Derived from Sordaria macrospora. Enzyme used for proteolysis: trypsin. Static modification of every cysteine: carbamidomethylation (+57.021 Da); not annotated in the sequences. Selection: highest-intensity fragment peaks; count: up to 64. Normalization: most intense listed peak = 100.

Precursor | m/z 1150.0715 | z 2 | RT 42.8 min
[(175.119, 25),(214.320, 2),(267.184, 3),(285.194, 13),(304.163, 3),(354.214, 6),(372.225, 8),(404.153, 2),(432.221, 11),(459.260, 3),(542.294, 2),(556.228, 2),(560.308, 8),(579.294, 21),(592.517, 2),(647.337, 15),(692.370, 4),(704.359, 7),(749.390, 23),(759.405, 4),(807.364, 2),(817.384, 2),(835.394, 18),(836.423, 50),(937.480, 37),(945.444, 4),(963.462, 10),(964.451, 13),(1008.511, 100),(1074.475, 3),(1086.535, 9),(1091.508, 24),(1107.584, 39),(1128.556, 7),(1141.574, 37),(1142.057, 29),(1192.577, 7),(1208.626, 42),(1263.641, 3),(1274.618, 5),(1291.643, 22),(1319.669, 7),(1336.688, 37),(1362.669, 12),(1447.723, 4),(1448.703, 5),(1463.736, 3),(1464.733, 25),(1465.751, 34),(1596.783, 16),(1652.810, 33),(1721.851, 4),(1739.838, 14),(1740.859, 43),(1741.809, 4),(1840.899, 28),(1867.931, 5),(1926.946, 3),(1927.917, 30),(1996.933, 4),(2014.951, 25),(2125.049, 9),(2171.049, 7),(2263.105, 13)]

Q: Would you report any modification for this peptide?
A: None.

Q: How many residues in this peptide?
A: 22 residues long.

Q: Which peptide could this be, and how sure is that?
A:
1. KGVSSTSGMQQTVATSGLFQER 0.99

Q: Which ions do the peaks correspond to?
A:
175.119,y1
267.184,b3-H2O
285.194,b3
304.163,y2
354.214,b4-H2O
372.225,b4
432.221,y3
459.260,b5
542.294,b6-H2O
560.308,b6
579.294,y4
647.337,b7
692.370,y5
704.359,b8
749.390,y6
817.384,b9-H2O
835.394,b9
836.423,y7
937.480,y8
945.444,b10-H2O
963.462,b10
964.451,y18++
1008.511,y9
1074.475,b11-NH3
1091.508,b11
1107.584,y10
1141.574,p-NH3++
1192.577,b12
1208.626,y11
1263.641,a13
1274.618,b13-NH3
1291.643,b13
1319.669,y12-NH3
1336.688,y12
1362.669,b14
1447.723,y13-NH3
1463.736,b15
1464.733,y13
1652.810,y15
1721.851,y16-H2O
1739.838,y16
1840.899,y17
1867.931,b19
1927.917,y18
1996.933,y19-H2O
2014.951,y19
2125.049,b21
2171.049,y21

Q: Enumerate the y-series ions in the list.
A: y1, y2, y3, y4, y5, y6, y7, y8, y9, y10, y11, y12, y13, y15, y16, y17, y18, y19 and y21.

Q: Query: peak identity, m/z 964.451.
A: m/z 964.451 is assigned as y18++, that is, the last 18 residues (STSGMQQTVATSGLFQER), charge 2+.

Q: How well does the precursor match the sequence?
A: The calculated m/z comes out at 1150.0710, for an error of +0.5 ppm.

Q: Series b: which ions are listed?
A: b3, b4, b5, b6, b7, b8, b9, b10, b11, b12, b13, b14, b15, b19 and b21.